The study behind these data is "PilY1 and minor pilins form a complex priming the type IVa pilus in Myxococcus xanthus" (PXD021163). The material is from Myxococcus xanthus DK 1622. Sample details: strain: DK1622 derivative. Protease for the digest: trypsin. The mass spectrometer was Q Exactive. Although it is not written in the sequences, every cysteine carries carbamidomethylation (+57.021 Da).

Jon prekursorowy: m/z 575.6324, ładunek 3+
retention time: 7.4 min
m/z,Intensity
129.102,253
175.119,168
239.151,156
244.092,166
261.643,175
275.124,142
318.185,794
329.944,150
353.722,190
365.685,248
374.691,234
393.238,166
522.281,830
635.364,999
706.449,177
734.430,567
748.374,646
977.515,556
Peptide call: VRHELVQDPEHHTK [0.90]
Modifications: none
Theoretical neutral mass: 1723.8754 Da
Precursor error: -0.0 ppm
Matched intensity: 90%
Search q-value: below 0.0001
Species: Myxococcus xanthus
Neutral mass: 1723.875 Da
Explained peaks:
| m/z | ion |
|---|---|
| 129.102 | y_1-H2O |
| 239.151 | b_2-NH3 |
| 244.092 | internal-QD |
| 261.643 | b_4²⁺ |
| 275.124 | internal-HH |
| 318.185 | b_5²⁺ |
| 365.685 | y_6-H2O²⁺ |
| 374.691 | y_6²⁺ |
| 393.238 | b_3 |
| 522.281 | b_4 |
| 635.364 | b_5 |
| 734.430 | b_6 |
| 748.374 | y_6 |
| 977.515 | b_8 |